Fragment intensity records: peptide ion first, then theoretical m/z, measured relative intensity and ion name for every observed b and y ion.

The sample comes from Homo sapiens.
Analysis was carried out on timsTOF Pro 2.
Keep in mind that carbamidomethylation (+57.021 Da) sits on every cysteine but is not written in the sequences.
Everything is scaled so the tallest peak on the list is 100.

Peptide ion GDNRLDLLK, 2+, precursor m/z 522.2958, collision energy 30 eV
260.197(22) y2 / 287.099(8) b3 / 373.281(20) y3 / 443.200(12) b4 / 488.308(11) y4 / 556.284(16) b5
601.392(17) y5 / 671.311(100) b6 / 757.493(2) y6 / 784.395(48) b7 / 871.536(7) y7 / 897.479(70) b8

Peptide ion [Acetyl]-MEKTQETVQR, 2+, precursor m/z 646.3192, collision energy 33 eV
303.178(25) y2 / 402.246(39) y3 / 431.196(13) b3 / 503.294(100) y4 / 532.244(55) b4 / 632.336(41) y5
660.302(15) b5 / 760.395(55) y6 / 789.345(20) b6 / 861.442(51) y7 / 989.461(27) b8 / 989.537(18) y8
1117.519(27) b9 / 1118.580(24) y9

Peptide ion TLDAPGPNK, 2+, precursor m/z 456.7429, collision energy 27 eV
261.156(33) y2 / 330.166(52) b3 / 512.283(47) y5 / 555.277(33) b6 / 583.320(100) y6 / 766.373(35) b8
811.431(73) y8

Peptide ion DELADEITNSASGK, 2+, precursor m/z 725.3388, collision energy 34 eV
204.134(4) y2 / 245.077(40) b2 / 291.166(7) y3 / 358.161(31) b3 / 362.203(4) y4 / 429.198(49) b4
449.235(21) y5 / 544.225(27) b5 / 563.278(35) y6 / 664.326(100) y7 / 673.268(39) b6 / 777.410(50) y8
786.352(26) b7 / 887.399(9) b8 / 906.453(22) y9 / 1001.442(7) b9 / 1021.480(82) y10 / 1088.474(4) b10
1092.517(60) y11 / 1159.511(7) b11 / 1205.601(7) y12 / 1246.543(4) b12 / 1303.565(1) b13

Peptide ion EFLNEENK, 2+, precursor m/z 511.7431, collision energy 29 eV
261.156(46) y2 / 390.198(55) y3 / 390.202(38) b3 / 504.245(50) b4 / 519.241(36) y4 / 633.284(75) y5
633.288(100) b5 / 746.368(29) y6

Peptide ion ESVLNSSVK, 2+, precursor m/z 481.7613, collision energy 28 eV
217.082(17) b2 / 246.181(9) y2 / 316.150(24) b3 / 333.213(18) y3 / 420.245(53) y4 / 534.288(87) y5
543.277(7) b5 / 630.309(6) b6 / 647.372(100) y6 / 746.441(8) y7 / 833.473(17) y8

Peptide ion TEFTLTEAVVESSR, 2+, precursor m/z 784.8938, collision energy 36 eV
479.214(59) b4 / 592.298(7) b5 / 876.442(22) y8 / 977.490(100) y9 / 1090.574(17) y10 / 1091.562(12) b10

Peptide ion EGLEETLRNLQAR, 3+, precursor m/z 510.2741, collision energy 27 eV
374.215(32) y3 / 379.225(59) y6++ / 435.767(32) y7++ / 486.291(78) y8++ / 487.299(11) y4 / 550.812(69) y9++
601.342(46) y5 / 615.333(100) y10++ / 642.333(27) b11++ / 671.875(82) y11++ / 700.386(43) y12++

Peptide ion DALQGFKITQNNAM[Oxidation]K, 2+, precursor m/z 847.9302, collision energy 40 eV
300.155(39) b3 / 428.214(100) b4 / 479.228(89) y4 / 632.304(39) b6 / 721.330(69) y6 / 822.377(78) y7
873.483(89) b8 / 935.461(32) y8 / 974.531(32) b9 / 1063.556(61) y9 / 1102.589(58) b10 / 1216.632(53) b11
1267.646(15) y11

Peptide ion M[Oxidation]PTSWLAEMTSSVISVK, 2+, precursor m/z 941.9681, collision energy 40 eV
245.095(66) b2 / 333.213(74) y3 / 446.297(41) y4 / 619.254(94) b5 / 632.398(14) y6 / 719.430(48) y7
732.339(56) b6 / 803.376(35) b7 / 820.477(33) y8 / 932.418(100) b8 / 951.518(72) y9 / 1151.598(48) y11
1264.682(39) y12 / 1450.761(49) y13 / 1638.841(72) y15

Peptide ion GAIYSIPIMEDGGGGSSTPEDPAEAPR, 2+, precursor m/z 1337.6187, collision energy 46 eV
605.329(100) b6 / 640.341(87) y6 / 755.368(46) y7 / 946.507(64) b9 / 981.464(64) y9 / 1361.641(14) b14

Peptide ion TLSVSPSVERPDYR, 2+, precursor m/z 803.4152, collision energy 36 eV
338.182(69) y2 / 550.262(100) y4 / 672.356(14) b7 / 706.363(75) y5 / 771.425(97) b8 / 1118.559(78) y9
1268.648(14) b12